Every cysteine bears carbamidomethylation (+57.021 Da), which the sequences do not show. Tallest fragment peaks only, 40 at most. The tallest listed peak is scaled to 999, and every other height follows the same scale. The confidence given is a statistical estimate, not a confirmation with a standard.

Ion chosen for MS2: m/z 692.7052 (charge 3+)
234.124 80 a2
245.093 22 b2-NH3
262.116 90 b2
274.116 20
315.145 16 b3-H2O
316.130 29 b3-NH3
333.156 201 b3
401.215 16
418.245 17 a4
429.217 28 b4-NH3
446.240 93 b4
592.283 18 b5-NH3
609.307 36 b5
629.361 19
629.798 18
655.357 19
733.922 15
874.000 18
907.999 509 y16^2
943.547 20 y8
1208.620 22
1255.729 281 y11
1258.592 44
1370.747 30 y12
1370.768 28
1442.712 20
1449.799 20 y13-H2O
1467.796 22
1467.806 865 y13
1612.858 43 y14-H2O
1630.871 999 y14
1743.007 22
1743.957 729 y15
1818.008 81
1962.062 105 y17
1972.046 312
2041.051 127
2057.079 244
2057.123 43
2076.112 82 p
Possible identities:
* NFAIYPN[Deamidated]PSKDEVNILLK: 90%
Monoisotopic mass: 2075.0939 Da; Precursor mass error: -0.1 ppm; Share of listed intensity explained: 80%; Measured neutral mass: 2075.094 Da; Stretches of unproven order: P8-K10, D11-K18

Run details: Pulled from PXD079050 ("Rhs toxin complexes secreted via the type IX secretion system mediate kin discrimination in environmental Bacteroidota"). The specimen is from Chryseobacterium nematophagum. enzyme=trypsin. Instrument | timsTOF HT.